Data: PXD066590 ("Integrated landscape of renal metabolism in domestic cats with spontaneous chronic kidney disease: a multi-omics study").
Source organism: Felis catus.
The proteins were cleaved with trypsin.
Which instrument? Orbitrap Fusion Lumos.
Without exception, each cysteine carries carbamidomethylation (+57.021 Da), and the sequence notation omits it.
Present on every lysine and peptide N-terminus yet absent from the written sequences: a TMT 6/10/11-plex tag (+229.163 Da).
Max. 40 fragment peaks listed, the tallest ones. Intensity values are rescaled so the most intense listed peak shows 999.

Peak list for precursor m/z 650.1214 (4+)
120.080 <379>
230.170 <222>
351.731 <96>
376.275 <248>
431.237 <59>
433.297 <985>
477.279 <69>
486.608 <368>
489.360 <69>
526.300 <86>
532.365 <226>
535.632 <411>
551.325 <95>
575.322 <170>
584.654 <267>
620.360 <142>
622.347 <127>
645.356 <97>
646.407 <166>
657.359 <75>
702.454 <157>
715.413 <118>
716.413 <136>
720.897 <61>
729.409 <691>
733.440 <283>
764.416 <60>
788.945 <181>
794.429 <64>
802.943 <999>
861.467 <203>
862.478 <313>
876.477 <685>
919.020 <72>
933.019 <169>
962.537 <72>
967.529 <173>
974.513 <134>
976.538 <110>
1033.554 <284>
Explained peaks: 376.28 = y1, 433.30 = y2, 532.37 = y3, 646.41 = y4, 733.44 = y5, 702.45 = b2, 351.73 = b2^2, 551.33 = b5^2, 729.41 = b8^2, 486.61 = b8^3, 802.94 = b9^2, 535.63 = b9^3, 876.48 = b10^2, 584.65 = b10^3, 933.02 = b11^2, 622.35 = b11^3, 976.54 = b12^2, 1033.55 = b13^2, 716.41 = y5-NH3, 720.90 = b8-NH3^2, 794.43 = b9-NH3^2, 967.53 = b12-H2O^2, 120.08 = imm F, 230.17 = cleaved tag
Best hit: KDQRDNLEFFLSNVGK, confident
Theoretical neutral mass: 2596.4582 Da
Mass error: -0.6 ppm
Matched intensity: 79%
Backbone bonds with an ion: 10 of 15
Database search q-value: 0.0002
Protein's organism: Felis catus
Precursor neutral mass: 2596.456 Da
Likely interfering peptide: GYLGPEQLPDCLK, charge 3, m/z 650.02; its peaks: 489.36 = y2, 620.36 = b4, 764.42 = y4, 861.47 = y5, 974.51 = b7